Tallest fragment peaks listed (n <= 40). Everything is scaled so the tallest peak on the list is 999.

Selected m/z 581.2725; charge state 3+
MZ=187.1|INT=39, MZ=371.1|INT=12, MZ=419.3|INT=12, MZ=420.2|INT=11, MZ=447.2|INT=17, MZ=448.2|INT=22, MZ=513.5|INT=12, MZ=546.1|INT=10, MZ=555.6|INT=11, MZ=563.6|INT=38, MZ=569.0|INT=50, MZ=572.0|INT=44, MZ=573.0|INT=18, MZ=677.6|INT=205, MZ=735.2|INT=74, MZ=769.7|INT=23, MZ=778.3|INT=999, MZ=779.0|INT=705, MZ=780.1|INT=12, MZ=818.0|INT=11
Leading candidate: SVSDPSSSHYGQYLSK 0.90
Modified residues: none; Precursor mass error: +0.1 ppm; Bonds covered: 3 of 15; Residues whose order the peaks leave open: S1-V2, P5-K16
Explained peaks: 677.6 (y(12)++) | 735.2 (y(13)++) | 778.3 (y(14)++) | 187.1 (b(2))

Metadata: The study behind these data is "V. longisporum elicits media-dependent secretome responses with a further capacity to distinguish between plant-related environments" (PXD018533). Taxonomy: Verticillium longisporum. Conditions of this sample: strain: Vl43; material: culture supernatant (exoproteome); medium: simulated xylem medium; time: 4 days in test medium after 4 days pre-culture. Cleavage enzyme: trypsin. Spectra were acquired by CID fragmentation; the instrument was LTQ Orbitrap Velos. Fragment tolerance: 0.5 m/z.